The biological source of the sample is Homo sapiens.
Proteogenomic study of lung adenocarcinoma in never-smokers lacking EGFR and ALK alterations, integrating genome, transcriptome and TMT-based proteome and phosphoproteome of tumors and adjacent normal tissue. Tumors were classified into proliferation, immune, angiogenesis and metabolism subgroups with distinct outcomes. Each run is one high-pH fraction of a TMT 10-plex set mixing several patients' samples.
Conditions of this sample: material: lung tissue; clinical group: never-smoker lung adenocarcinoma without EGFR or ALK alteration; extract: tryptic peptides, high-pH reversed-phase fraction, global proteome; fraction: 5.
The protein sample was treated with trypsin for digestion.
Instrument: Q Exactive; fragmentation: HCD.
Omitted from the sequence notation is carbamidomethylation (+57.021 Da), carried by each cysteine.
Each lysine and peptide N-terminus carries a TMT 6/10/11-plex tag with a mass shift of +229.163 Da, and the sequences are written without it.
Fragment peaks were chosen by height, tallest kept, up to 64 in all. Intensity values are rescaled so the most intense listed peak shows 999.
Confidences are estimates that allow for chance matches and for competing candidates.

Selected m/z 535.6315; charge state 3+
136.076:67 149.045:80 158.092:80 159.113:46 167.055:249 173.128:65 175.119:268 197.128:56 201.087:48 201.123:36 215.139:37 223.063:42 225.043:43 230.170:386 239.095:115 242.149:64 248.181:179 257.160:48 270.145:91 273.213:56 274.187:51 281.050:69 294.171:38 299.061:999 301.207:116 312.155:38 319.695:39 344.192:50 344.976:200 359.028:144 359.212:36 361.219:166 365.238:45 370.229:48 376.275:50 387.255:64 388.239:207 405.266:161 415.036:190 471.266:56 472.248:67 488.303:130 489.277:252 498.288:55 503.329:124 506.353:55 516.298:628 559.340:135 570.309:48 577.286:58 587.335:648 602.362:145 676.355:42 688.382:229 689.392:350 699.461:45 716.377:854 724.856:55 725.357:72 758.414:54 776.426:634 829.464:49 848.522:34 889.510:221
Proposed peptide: ASQAEISSLQSVR
ID confidence: 0.99
Formula: C64[13C]4H118N19[15N]O24
Calculated mass: 1603.8732 Da
Precursor mass error: -0.4 ppm
Explained intensity: 64%
From protein: Golgin subfamily A member 3 (GOLGA3, Q08378)
Position in protein: 563-575
Neutral mass: 1603.873 Da
Residues the ladder does not order: none
Marked peaks:
158.092 y1-NH3
173.128 internal IS-CO
175.119 y1
201.087 internal AE
201.123 internal IS
230.170 tag ion
242.149 internal LQ
257.160 y2-NH3
273.213 a1
274.187 y2
301.207 b1
344.192 y3-NH3
361.219 y3
370.229 b2-H2O
388.239 b2
471.266 y4-H2O
472.248 y4-NH3
488.303 a3
489.277 y4
498.288 b3-H2O
516.298 b3
559.340 a4
570.309 b4-NH3
587.335 b4
602.362 y5
688.382 a5
689.392 y6
716.377 b5
758.414 y7-H2O
776.426 y7
829.464 b6
889.510 y8